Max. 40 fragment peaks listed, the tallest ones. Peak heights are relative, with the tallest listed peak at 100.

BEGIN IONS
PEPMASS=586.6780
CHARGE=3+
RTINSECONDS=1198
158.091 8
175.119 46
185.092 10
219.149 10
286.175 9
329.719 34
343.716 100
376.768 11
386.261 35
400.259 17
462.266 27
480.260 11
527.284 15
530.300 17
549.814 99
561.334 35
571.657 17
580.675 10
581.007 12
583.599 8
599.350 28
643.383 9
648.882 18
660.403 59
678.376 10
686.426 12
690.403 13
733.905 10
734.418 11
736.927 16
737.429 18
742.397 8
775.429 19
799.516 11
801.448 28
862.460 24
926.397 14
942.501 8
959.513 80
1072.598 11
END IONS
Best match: [+28.0313]-KELMK[+28.0313]LPSDVVTSVR, probability 0.90
Monoisotopic mass: 1757.0121 Da; Matched intensity: 79%; Cleavages seen: 11 of 14; Organism: Mus musculus; Order not shown by the fragments: L3-M4, T12-V14
Peak identities: 158.091 = y1-NH3+, 175.119 = y1+, 185.092 = internal PS, 286.175 = b2+, 343.716 = b5++, 400.259 = b6++, 462.266 = y4+, 480.260 = y9++, 530.300 = b4+, 549.814 = b9++, 561.334 = y5+, 580.675 = prec-H2O+++, 581.007 = prec-H2O+++ isotope, 599.350 = b10++, 648.882 = b11++, 660.403 = y6+, 686.426 = b5+, 690.403 = b12-H2O++, 736.927 = y13++, 737.429 = y13++ isotope, 775.429 = y7+, 799.516 = b6+, 801.448 = y14++, 862.460 = y8+, 959.513 = y9+, 1072.598 = y10+

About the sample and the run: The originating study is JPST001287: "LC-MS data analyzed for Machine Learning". Sample: Mus musculus. Sample conditions: strain: C57BL/6; material: liver; health: healthy adult male; extract: tryptic and Lys-C peptides; mix: light and heavy dimethyl-labelled liver digest 1:1. Proteins were cut into peptides with trypsin. The data come from Q Exactive.